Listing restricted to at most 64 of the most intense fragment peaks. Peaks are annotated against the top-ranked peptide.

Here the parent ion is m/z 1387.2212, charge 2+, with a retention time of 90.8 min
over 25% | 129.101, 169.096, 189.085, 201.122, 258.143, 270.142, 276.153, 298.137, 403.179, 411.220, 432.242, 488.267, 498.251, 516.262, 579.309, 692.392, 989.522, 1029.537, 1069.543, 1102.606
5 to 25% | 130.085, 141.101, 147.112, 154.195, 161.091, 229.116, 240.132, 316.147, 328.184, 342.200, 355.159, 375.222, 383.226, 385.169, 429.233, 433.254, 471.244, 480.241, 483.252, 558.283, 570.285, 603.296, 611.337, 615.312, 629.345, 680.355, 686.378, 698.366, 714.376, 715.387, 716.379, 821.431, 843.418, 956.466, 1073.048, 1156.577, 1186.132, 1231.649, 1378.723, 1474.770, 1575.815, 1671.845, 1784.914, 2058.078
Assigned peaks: 129.101 [y(1)-18] | 130.085 [y(1)-17] | 141.101 [internal PA-28] | 147.112 [y(1)] | 161.091 [a(2)] | 169.096 [internal PA] | 189.085 [b(2)] | 201.122 [internal TV] | 229.116 [internal DI] | 258.143 [y(2)-18] | 270.142 [b(3)-18] | 276.153 [y(2)] | 298.137 [internal PAE] | 316.147 [internal TVD] | 328.184 [internal VDI] | 342.200 [internal DIL] | 355.159 [internal PAGE] | 375.222 [y(3)] | 385.169 [b(4)-18] | 403.179 [b(4)] | 411.220 [internal ELPA] | 429.233 [internal TVDI] | 432.242 [y(4)] | 483.252 [internal PAGEK] | 488.267 [a(5)] | 498.251 [b(5)-18] | 516.262 [b(5)] | 579.309 [y(5)] | 611.337 [b(6)-18] | 615.312 [internal PAEIFG] | 629.345 [b(6)] | 692.392 [y(6)] | 698.366 [b(7)-18] | 716.379 [b(7)] | 821.431 [y(7)] | 989.522 [y(9)] | 1029.537 [y(20)(2+)] | 1073.048 [y(21)(2+)] | 1102.606 [y(10)] | 1186.132 [y(23)(2+)] | 1231.649 [y(11)] | 1474.770 [y(14)] | 1575.815 [y(15)] | 1671.845 [b(17)] | 1784.914 [b(18)]
Proposed sequence: STVDILSPAGEKTGSVELPAEIFGVEK
Confidence in the match: 99%
PTMs: none
Monoisotopic mass: 2772.4433 Da
Matched intensity: 84%
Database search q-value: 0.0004
Protein match: Large ribosomal subunit protein uL4 (rplD, Q9L0D9)
Order taken from the database: S1-T2, V3-D4, P8-K12, G14-V16, P19-A20

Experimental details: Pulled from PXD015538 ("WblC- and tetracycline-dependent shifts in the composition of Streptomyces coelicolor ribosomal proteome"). Taxonomy: Streptomyces coelicolor A3(2). The study tests whether the antibiotic-responsive transcription factor WblC (WhiB7) changes the protein composition of ribosomes during tetracycline stress in Streptomyces coelicolor. 70S ribosome fractions from untreated wild type, tetracycline-treated wild type and tetracycline-treated ΔwblC cells were compared by label-free quantitative proteomics. Experimental condition: strain: A3(2); material: 70S ribosome fraction; genotype: wblC deletion mutant; treatment: tetracycline; dose: 0.25 µg/ml; time: 2 h. Protease: trypsin. Run on Q Exactive, fragmented with HCD.